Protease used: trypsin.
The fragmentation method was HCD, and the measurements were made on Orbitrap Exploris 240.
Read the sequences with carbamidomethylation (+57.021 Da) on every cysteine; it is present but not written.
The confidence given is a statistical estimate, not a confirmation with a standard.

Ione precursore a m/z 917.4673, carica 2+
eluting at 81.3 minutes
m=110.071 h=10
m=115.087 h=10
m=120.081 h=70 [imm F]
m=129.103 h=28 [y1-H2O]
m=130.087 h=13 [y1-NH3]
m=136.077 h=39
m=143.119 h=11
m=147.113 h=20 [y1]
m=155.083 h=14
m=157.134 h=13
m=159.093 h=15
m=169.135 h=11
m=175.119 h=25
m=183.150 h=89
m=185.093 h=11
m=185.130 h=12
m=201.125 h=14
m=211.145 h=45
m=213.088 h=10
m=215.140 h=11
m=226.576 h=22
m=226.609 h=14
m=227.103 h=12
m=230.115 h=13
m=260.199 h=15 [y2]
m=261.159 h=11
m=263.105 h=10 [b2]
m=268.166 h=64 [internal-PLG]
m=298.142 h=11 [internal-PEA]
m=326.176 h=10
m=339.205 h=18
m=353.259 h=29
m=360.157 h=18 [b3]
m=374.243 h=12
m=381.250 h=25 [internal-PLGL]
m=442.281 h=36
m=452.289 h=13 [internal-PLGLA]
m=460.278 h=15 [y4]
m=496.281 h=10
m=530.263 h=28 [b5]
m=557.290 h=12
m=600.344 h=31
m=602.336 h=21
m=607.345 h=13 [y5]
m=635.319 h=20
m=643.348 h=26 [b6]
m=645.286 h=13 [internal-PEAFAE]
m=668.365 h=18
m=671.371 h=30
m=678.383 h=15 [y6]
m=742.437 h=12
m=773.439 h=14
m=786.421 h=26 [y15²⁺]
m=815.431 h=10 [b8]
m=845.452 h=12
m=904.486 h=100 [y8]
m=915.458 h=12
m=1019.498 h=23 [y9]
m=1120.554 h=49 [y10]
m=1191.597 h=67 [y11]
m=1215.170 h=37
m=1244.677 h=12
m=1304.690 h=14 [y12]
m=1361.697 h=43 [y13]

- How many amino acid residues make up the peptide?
  Length: 17 residues.

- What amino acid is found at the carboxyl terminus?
  That is lysine (K).

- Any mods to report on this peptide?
  Modifications to report: none.

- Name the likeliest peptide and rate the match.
  FDPLGLATDPEAFAELK, 99%

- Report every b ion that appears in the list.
  b2, b3, b5, b6 and b8.

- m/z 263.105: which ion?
  The peak at m/z 263.105 comes from b2, that is, the first 2 residues (FD), charge 1+.

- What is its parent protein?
  Chlorophyll a-b binding protein 2, chloroplastic (LHCB1.1, P0CJ48), residues 196 to 212; the same sequence is also encoded elsewhere (other genes: 8).

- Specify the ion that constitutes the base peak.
  That peak, m/z 904.486, is y8: the last 8 residues (PEAFAELK), charge 1+.